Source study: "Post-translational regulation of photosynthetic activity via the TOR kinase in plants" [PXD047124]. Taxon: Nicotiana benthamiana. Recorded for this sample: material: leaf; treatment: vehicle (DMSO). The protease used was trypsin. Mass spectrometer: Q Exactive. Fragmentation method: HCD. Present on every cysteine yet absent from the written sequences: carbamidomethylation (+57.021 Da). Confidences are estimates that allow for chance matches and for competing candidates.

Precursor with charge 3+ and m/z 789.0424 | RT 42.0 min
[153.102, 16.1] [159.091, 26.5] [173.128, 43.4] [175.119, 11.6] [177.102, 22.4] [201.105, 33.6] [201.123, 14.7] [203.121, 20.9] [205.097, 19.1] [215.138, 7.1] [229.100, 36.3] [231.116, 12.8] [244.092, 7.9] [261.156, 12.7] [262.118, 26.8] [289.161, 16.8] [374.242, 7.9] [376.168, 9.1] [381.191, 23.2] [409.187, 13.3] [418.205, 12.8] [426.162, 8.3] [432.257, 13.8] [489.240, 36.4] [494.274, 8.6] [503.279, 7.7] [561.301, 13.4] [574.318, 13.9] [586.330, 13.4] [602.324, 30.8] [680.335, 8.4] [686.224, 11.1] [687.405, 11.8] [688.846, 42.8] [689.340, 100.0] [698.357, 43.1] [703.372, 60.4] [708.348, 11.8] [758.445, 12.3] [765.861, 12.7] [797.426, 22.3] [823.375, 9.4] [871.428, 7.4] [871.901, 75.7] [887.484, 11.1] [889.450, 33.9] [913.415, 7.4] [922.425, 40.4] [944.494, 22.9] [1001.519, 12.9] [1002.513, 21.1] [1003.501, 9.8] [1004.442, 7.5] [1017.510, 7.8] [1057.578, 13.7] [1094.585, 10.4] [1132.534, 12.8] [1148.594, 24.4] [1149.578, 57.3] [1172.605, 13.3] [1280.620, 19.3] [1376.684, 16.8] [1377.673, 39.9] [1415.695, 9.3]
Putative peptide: GFGFITPDDGGEDLFVHQ[+0.9840]SGIR, 99%
Mods: deamidation on Q18; Formula: C106H153N27O35; Calculated mass: 2364.1022 Da; Error: +1.3 ppm; Explained intensity: 32%; Neutral mass: 2364.105 Da
Peaks accounted for: y16^2+ = 871.901, y6 = 698.357, y17^2+ = 922.425, b3 = 262.118, a4 = 381.191, y8 = 944.494, a2 = 177.102, y7 = 797.426, b2 = 205.097, y4 = 432.257, y9 = 1057.578, y5 = 561.301, b4 = 409.187, y10 = 1172.605, y14^2+ = 765.861, y13^2+ = 708.348, y1 = 175.119, y15^2+ = 823.375, y13 = 1415.695, internal-GGE = 244.092, y17-18^2+ = 913.415